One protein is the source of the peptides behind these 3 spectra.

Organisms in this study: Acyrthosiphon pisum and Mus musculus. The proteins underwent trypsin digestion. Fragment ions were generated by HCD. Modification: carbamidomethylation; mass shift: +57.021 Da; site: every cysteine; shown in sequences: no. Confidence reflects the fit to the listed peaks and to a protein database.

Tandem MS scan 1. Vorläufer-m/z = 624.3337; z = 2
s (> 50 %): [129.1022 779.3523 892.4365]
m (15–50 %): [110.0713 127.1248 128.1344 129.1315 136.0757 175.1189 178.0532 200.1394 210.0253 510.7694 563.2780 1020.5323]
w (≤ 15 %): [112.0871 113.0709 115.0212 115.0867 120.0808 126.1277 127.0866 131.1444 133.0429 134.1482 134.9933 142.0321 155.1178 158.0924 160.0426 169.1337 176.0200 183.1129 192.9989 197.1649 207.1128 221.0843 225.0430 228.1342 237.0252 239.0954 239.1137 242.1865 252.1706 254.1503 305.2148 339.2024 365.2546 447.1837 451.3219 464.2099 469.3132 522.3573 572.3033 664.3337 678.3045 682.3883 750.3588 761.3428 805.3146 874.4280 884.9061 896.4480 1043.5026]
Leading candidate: NLKITDVSSDR 0.99
Ions assigned: y1 (175.12), y4 (464.21), y5 (563.28), y6 (678.30), y7 (779.35), y8 (892.44), y9 (1020.53), y9^2 (510.77), b2 (228.13), b4 (469.31), y1-NH3 (158.09), y4-NH3 (447.18), y7-H2O (761.34), y8-H2O (874.43), b3-NH3 (339.20), a2 (200.14), internal LK (242.19), immonium R-NH3 (112.09)

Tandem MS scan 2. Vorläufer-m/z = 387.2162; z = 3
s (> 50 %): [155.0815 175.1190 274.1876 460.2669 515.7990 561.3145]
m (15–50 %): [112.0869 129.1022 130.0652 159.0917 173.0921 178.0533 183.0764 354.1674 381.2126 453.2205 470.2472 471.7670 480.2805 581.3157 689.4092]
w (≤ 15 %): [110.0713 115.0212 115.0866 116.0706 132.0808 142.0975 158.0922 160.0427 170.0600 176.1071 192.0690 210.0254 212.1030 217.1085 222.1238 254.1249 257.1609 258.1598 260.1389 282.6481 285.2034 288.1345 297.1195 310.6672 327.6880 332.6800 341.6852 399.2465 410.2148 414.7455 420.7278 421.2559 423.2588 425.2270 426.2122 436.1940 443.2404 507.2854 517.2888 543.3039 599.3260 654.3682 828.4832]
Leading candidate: EANRKTWVR 0.99
Ions assigned: y1 (175.12), y2 (274.19), y3 (460.27), y4 (561.31), y5 (689.41), y6^2 (423.26), y7^2 (480.28), y8^2 (515.80), b5 (599.33), y1-NH3 (158.09), y2-NH3 (257.16), y3-NH3 (443.24), y3-NH3^2 (222.12), y4-H2O (543.30), y6-NH3 (828.48), y6-NH3^2 (414.75), y7-NH3^2 (471.77), y8-NH3^2 (507.29), b2-H2O (183.08), b3-H2O (297.12), b4-H2O (453.22), b5-H2O (581.32), b6-H2O^2 (341.69), a2 (173.09), precursor-H2O^3 (381.21), internal TW-CO (260.14), internal RK (285.20), internal TW (288.13), internal NRK (399.25), immonium R-NH3 (112.09), immonium W (159.09)

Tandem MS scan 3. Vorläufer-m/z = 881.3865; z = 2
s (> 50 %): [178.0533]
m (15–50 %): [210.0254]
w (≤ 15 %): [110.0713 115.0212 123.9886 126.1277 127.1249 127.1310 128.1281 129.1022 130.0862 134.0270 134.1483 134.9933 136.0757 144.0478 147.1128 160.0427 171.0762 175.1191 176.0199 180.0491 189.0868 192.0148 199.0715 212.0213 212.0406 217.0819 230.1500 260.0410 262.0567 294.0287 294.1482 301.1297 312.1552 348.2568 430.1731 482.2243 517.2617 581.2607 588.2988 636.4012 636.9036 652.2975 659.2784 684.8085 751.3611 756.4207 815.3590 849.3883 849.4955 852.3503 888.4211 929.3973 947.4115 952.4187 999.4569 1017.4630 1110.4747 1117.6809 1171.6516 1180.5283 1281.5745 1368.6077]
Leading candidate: ESLSTYEHYASAEM[Oxidation]K 0.99
Ions assigned: y1 (147.11), y2 (294.15), y5 (581.26), y6 (652.30), y7 (815.36), y8 (952.42), b2 (217.08), b8 (947.41), b9 (1110.47), y1-H2O (129.10), y1-NH3 (130.09), y2-CH4SO (230.15), y5-CH4SO (517.26), y6-CH4SO (588.30), y7-CH4SO (751.36), y8-CH4SO (888.42), y9-CH4SO (1017.46), y10-CH4SO (1180.53), y11-CH4SO (1281.57), y12-CH4SO (1368.61), b2-H2O (199.07), b3-H2O (312.16), b8-H2O (929.40), a2 (189.09), precursor-CH4SO^2 (849.39), immonium H (110.07), immonium Y (136.08)

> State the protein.
Titin (Ttn, A2ASS6, Mus musculus).